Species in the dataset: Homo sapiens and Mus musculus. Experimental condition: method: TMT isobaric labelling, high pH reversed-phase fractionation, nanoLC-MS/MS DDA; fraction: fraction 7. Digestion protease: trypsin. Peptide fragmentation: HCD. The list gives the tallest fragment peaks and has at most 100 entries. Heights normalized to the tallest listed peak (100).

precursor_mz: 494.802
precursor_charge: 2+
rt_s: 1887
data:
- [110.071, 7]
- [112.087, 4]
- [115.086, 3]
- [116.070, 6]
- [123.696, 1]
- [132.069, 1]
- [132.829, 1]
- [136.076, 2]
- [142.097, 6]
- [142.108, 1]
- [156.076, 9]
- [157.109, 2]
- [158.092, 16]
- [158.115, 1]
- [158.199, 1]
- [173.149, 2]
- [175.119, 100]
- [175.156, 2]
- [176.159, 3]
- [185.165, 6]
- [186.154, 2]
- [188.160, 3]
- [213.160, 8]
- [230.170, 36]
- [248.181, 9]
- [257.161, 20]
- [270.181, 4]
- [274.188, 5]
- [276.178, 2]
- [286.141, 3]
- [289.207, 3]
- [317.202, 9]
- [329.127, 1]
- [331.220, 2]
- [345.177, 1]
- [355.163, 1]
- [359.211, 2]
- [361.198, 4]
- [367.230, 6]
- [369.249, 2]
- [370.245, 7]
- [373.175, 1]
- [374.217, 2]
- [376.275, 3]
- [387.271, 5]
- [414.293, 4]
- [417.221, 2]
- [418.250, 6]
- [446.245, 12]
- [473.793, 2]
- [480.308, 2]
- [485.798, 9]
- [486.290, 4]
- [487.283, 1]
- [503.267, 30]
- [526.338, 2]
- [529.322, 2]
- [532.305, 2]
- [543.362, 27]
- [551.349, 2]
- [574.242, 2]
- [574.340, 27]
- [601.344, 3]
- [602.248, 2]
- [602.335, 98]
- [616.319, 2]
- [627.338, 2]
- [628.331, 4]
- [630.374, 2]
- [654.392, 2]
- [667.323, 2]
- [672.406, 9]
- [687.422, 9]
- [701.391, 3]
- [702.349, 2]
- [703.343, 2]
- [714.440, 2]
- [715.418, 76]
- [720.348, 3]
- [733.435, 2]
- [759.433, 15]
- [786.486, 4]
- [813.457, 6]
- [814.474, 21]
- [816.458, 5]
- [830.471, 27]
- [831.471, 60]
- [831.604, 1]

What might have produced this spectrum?
[TMT6plex]-SEGVLVR (95%)

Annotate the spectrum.
112.087 imm R-NH3, 157.109 y1-H2O, 158.092 y1-NH3, 175.119 y1, 185.165 VL-CO internal, 213.160 VL internal, 230.170 cleaved tag, 257.161 y2-NH3, 270.181 GVL internal, 274.188 y2, 286.141 EGV internal, 289.207 a1, 317.202 b1, 369.249 GVLV internal, 370.245 y3-NH3, 387.271 y3, 418.250 a2, 446.245 b2, 485.798 precursor-H2O^2+, 486.290 precursor-NH3^2+, 503.267 b3, 526.338 y5-NH3, 543.362 y5, 574.340 a4, 602.335 b4, 654.392 y6-H2O, 672.406 y6, 687.422 a5, 715.418 b5

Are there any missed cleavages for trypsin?
None.

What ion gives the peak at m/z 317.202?
What appears at m/z 317.202 is b1, namely the first residue (S), charge 1+.

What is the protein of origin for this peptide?
Probable E3 ubiquitin-protein ligase HECTD4 (HECTD4, Q9Y4D8, Homo sapiens), residues 2393 to 2399 (shared; other genes: 1).

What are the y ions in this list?
y1, y2, y3, y5 and y6.